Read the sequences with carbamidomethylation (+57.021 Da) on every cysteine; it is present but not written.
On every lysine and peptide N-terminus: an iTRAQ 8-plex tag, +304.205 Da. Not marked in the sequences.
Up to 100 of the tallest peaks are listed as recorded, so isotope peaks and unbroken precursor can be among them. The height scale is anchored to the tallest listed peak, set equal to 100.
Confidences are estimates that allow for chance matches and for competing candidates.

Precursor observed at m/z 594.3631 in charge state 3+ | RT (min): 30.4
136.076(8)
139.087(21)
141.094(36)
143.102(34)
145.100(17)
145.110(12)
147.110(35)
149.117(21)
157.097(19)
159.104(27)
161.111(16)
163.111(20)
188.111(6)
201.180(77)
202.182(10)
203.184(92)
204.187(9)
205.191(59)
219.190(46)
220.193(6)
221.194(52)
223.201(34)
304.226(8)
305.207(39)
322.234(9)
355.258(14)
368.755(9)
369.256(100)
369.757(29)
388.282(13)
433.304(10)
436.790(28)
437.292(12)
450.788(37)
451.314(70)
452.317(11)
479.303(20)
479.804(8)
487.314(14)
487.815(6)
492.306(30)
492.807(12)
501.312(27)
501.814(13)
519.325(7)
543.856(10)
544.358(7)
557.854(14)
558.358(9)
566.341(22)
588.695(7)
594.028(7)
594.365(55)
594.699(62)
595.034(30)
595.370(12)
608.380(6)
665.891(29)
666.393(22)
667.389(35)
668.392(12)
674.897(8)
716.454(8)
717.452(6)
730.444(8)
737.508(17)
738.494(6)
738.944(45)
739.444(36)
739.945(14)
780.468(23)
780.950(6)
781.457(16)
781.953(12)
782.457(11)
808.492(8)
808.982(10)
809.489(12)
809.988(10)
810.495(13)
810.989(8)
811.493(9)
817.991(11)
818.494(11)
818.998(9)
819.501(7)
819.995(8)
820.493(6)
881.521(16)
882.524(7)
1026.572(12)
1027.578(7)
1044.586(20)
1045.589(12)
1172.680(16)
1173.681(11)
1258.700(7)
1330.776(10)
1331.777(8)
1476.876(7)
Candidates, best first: {"KYTLTDK": 0.99}
Modified residues: only the fixed ones
Chemical formula: C60[13C]21H137N18[15N]3O22
Monoisotopic mass: 1780.0863 Da
Precursor error: -10.5 ppm
Bond coverage: 6 of 6
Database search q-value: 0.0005
Peak assignments: 136.076 immonium Y; 369.256 b1++; 369.757 b1++ M+1; 433.304 y1-H2O; 450.788 b2++; 451.314 y1; 452.317 y1 M+1; 492.306 b3-H2O++; 492.807 b3-H2O++ M+1; 501.312 b3++; 501.814 b3++ M+1; 557.854 b4++; 558.358 b4++ M+1; 566.341 y2; 588.695 precursor-NH3+++; 594.365 precursor+++; 594.699 precursor+++ M+1; 595.034 precursor+++ M+2; 595.370 precursor+++ M+3; 608.380 b5++; 665.891 b6++; 666.393 b6++ M+1; 667.389 y3; 668.392 y3 M+1; 737.508 b1; 780.468 y4; 881.521 y5; 882.524 y5 M+1; 1026.572 y6-H2O; 1027.578 y6-H2O M+1; 1044.586 y6; 1045.589 y6 M+1; 1330.776 b6; 1331.777 b6 M+1

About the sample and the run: The sample is from Sus scrofa domesticus. Sample details: run type: fraction series; strain: Duroc x Landrace x Large White crossbred; material: longissimus dorsi skeletal muscle; multiplexed diets: control (1.31% lysine), lysine deficiency (0.83% lysine), lysine rescue, pooled reference; fraction: 14. The protein sample was treated with trypsin for digestion. Spectra from Orbitrap Fusion, fragmentation method HCD.